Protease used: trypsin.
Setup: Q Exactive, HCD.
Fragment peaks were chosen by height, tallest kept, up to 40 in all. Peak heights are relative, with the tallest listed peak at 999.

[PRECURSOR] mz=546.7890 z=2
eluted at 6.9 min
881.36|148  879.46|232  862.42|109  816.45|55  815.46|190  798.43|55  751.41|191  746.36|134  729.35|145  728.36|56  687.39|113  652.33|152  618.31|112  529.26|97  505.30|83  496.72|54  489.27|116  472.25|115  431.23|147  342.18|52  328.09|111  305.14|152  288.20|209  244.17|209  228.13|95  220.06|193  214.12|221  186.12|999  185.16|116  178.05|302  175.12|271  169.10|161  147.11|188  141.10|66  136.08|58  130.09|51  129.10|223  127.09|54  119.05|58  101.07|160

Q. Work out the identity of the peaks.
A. immonium Q = 101.07, y1-H2O = 129.10, y1-NH3 = 130.09, y1 = 147.11, a2 = 186.12, b2 = 214.12, internal VQ = 228.13, b3 = 342.18, y8-H2O^2 = 431.23, y5 = 505.30, y6 = 652.33, y7 = 751.41, y8-CH4SO = 815.46, y8-NH3 = 862.42, y8 = 879.46

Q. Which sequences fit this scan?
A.
1) NVQVM[Oxidation]SASIK, probability 0.99

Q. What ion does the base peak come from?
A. m/z 186.12 corresponds to a2, i.e. the first 2 residues (NV), charge 1+, minus CO.